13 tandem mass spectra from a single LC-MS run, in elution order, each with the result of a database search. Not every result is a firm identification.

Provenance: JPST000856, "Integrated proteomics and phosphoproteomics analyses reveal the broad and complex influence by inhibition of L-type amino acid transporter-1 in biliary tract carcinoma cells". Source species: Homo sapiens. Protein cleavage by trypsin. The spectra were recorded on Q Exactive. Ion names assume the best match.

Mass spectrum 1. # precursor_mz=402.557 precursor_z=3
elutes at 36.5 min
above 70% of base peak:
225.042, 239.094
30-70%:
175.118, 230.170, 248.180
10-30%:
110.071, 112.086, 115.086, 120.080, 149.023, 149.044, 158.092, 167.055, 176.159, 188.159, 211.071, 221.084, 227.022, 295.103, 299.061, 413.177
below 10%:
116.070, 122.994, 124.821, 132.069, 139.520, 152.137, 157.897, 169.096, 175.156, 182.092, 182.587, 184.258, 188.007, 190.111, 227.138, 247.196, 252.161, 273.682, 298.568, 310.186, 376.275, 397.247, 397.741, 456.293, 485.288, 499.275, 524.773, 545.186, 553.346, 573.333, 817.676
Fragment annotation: nothing assigned
Candidates, best first: unidentified

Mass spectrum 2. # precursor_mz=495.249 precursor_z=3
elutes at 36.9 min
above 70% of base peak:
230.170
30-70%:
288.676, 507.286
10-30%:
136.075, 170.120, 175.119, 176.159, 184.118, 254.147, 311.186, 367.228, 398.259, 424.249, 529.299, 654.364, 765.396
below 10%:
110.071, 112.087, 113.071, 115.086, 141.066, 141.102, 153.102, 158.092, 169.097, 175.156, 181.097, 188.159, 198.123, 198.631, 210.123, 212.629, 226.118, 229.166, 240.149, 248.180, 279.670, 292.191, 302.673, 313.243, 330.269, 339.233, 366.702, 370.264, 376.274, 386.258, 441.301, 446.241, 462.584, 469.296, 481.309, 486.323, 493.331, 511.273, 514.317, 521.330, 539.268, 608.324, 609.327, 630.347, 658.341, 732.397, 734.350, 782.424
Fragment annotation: nothing assigned
Candidates, best first: not identified

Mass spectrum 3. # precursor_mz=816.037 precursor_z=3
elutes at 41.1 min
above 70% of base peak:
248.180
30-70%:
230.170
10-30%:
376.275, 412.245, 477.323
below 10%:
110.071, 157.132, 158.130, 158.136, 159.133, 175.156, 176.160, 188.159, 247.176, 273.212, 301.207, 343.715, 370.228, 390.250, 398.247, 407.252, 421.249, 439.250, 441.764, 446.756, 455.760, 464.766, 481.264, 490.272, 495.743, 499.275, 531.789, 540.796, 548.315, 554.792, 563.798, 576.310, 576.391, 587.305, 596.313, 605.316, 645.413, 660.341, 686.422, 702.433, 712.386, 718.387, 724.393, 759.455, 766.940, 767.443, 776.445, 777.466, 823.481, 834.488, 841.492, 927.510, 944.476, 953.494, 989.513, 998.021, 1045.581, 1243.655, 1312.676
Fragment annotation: nothing assigned
Candidates, best first: no confident match

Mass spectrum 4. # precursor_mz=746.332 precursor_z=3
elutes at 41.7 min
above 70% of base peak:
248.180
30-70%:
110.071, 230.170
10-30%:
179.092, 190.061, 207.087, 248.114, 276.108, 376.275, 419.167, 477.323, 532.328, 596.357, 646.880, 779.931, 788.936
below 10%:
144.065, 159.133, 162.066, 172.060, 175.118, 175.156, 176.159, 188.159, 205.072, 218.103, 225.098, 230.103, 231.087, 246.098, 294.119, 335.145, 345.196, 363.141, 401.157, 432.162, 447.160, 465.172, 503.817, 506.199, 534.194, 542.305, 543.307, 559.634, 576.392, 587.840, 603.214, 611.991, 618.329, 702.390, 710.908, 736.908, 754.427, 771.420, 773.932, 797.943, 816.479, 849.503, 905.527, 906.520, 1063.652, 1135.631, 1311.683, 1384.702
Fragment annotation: nothing assigned
Candidates, best first: unknown

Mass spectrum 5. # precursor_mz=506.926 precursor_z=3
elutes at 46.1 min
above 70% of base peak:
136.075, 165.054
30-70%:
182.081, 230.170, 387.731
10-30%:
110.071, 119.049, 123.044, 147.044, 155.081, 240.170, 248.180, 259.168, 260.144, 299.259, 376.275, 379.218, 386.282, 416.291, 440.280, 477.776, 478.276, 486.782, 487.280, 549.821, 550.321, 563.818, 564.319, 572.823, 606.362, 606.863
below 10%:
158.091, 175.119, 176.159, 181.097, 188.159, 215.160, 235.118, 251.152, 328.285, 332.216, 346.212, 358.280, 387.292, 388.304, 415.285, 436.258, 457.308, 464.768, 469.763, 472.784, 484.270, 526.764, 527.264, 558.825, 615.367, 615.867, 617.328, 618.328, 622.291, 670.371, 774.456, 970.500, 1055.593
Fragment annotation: nothing assigned
Candidates, best first: none found

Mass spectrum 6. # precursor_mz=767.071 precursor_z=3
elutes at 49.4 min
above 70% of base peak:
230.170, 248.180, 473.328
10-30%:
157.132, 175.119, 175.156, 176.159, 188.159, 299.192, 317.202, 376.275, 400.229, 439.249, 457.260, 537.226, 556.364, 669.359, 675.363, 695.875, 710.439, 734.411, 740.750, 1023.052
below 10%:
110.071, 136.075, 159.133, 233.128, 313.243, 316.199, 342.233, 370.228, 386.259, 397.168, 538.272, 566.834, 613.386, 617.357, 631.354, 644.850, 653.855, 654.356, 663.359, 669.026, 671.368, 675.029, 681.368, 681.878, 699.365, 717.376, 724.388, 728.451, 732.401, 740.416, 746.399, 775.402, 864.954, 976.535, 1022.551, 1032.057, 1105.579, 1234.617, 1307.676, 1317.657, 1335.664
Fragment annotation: nothing assigned
Candidates, best first: no confident match

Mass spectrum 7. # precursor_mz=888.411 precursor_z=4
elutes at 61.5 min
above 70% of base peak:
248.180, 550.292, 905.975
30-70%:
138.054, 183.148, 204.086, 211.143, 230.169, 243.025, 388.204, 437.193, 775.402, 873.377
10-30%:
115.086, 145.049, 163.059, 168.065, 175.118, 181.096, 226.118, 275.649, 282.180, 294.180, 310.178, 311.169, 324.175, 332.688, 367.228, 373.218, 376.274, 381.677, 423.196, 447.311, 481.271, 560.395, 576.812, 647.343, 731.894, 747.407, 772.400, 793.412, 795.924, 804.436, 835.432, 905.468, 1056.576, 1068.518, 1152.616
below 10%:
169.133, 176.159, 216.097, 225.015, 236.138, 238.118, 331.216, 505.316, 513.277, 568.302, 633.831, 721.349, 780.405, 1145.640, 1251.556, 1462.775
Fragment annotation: nothing assigned
Candidates, best first: no peptide assigned

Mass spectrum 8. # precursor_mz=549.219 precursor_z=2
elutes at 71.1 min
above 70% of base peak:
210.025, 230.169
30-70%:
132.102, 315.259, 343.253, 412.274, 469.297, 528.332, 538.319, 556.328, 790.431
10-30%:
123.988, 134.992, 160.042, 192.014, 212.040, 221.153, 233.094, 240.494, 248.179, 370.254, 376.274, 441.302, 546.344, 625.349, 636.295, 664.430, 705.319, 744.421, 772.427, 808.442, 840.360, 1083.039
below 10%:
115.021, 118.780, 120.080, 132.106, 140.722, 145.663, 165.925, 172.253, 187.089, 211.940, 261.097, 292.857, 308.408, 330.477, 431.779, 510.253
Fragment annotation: nothing assigned
Candidates, best first: unknown

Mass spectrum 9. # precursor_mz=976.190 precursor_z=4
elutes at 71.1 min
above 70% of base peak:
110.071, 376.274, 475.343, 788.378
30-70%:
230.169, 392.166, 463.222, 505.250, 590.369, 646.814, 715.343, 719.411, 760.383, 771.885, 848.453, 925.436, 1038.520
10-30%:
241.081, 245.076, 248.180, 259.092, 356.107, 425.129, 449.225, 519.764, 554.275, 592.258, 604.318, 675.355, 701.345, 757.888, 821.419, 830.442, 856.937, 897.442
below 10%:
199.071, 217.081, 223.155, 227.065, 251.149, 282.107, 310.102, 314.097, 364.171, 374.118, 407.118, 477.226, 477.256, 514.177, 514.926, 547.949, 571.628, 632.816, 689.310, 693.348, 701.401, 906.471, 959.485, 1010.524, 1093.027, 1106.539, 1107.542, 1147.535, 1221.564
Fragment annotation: nothing assigned
Candidates, best first: none found

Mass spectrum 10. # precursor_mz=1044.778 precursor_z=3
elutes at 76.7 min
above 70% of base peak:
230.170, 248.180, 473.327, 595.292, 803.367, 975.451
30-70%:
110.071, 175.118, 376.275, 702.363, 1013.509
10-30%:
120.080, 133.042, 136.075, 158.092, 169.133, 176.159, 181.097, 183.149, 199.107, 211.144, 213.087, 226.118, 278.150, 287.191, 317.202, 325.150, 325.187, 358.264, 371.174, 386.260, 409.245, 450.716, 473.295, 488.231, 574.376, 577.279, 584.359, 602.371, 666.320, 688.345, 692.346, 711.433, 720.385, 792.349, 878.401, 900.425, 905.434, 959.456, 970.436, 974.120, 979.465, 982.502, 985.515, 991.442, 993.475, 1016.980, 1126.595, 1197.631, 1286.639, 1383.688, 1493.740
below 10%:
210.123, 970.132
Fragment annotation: 175.118 -> y1 +R | 792.349 -> y6 | 905.434 -> y7 +L | 287.191 -> b1 +[TMT6plex]-G | 386.260 -> b2 +V | 473.295 -> b3 +S | 702.363 -> b5 +ND | 158.092 -> y1-NH3 | 959.456 -> b8-H3PO4 | 358.264 -> a2 | 120.080 -> imm. F | 133.042 -> imm. C(cam) | 230.170 -> intact tag
Candidates, best first:
  [TMT6plex]-GVSNDT[Phospho]SSLET[Phospho]ERGFEELPLC[Carbamidomethyl]SC[Carbamidomethyl]R [35%]
  [TMT6plex]-GVSNDTS[Phospho]SLET[Phospho]ERGFEELPLC[Carbamidomethyl]SC[Carbamidomethyl]R [15%]
  [TMT6plex]-GVSNDT[Phospho]S[Phospho]SLETERGFEELPLC[Carbamidomethyl]SC[Carbamidomethyl]R [10%]
  [TMT6plex]-GVSNDT[Phospho]SS[Phospho]LETERGFEELPLC[Carbamidomethyl]SC[Carbamidomethyl]R [5%]
  other [35%]
Same sequence; the site is what is uncertain.

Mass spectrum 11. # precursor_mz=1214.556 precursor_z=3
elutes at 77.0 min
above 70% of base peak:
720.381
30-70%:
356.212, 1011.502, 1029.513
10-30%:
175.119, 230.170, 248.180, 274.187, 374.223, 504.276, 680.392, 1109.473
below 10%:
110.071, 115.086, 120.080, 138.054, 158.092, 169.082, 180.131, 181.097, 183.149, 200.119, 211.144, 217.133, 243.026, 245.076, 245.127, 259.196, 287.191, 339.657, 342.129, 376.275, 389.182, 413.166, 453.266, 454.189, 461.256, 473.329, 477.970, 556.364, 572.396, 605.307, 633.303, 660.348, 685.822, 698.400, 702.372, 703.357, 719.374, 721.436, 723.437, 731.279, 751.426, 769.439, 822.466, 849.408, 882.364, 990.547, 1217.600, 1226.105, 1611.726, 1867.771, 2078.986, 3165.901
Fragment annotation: nothing assigned
Candidates, best first: unidentified

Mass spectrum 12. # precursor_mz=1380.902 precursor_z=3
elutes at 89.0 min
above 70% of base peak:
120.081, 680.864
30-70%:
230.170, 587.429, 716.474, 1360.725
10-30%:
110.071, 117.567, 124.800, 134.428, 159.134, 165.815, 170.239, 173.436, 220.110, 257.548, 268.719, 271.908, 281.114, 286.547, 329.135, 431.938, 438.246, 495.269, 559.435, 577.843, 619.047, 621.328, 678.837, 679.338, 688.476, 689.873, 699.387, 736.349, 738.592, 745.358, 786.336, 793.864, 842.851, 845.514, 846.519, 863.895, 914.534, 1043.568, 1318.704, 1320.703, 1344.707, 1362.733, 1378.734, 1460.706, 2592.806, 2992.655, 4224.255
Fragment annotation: nothing assigned
Candidates, best first: no peptide assigned

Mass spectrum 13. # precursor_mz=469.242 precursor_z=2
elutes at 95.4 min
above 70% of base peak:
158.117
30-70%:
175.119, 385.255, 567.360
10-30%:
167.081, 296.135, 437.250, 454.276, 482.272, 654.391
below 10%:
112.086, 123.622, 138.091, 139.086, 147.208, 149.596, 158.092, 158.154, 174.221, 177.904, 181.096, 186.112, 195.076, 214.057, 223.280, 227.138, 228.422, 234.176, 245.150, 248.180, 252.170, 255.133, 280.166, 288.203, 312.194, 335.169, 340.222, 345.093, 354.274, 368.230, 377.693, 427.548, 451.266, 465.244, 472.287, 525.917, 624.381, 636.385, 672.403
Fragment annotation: nothing assigned
Candidates, best first: not identified